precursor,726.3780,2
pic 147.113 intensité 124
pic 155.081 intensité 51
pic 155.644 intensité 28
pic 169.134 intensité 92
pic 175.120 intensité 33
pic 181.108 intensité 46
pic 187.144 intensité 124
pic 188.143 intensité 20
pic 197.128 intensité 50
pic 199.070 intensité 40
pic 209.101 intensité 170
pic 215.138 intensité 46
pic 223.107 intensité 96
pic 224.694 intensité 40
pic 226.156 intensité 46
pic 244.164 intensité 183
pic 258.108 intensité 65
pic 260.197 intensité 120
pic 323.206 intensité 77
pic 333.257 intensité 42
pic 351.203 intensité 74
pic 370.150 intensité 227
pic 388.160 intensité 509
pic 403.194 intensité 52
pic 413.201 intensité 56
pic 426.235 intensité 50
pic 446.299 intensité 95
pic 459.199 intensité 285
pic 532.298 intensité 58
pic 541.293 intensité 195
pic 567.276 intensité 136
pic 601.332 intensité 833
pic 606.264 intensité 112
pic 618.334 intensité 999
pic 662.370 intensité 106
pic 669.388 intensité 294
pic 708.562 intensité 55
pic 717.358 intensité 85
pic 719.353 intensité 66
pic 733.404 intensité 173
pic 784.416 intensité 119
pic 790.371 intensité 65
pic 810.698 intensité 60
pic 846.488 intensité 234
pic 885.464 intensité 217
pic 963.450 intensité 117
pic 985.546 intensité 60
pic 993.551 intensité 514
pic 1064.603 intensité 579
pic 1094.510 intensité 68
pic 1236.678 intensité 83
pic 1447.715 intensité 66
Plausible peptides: {"SYHAFLASESVIK": "99%"}
Calculated mass: 1450.7456 Da
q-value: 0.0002
From protein: Large ribosomal subunit protein uL1y (RPL10AB, P59230)
Protein positions: 105-117
Taxon: Arabidopsis thaliana
Precursor neutral mass: 1450.741 Da
Order not shown by the fragments: S1-Y2, S8-E9, S10-V11
Labelled peaks: 147.113 y1, 260.197 y2, 446.299 y4, 662.370 y6, 733.404 y7, 846.488 y8, 993.551 y9, 1064.603 y10, 601.332 y11 2+, 388.160 b3, 459.199 b4, 606.264 b5, 719.353 b6, 370.150 b3-H2O, 223.107 a2, 181.108 internal HA-CO, 209.101 internal HA

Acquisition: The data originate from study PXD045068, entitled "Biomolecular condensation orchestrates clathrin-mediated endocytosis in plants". Organism: Arabidopsis thaliana. Sample conditions: strain: PSB-D; material: cell suspension culture. Protease used: trypsin. The spectra were recorded on Q Exactive.